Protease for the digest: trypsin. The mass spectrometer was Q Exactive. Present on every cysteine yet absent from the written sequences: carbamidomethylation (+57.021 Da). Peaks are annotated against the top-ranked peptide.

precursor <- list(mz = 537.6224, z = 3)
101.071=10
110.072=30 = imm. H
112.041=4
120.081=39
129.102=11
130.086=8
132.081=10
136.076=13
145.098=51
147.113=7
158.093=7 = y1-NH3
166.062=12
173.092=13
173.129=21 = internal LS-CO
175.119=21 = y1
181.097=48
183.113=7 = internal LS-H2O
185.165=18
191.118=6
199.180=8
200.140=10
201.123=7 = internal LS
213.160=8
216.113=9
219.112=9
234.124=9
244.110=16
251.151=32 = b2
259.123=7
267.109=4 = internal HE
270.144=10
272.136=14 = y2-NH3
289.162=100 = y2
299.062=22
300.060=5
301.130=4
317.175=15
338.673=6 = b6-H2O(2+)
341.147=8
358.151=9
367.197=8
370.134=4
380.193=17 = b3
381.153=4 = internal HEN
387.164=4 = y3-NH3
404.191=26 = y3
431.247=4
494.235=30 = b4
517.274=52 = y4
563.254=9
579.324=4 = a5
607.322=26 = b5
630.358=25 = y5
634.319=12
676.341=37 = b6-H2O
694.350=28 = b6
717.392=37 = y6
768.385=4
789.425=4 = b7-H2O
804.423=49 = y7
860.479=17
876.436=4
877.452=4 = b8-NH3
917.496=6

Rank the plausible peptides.
LHENLSLSSLLDNR
Confidence: very strong

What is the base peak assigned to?
What appears at m/z 289.162 is y2, namely the last 2 residues (NR), charge 1+.

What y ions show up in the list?
y1, y2, y3, y4, y5, y6 and y7.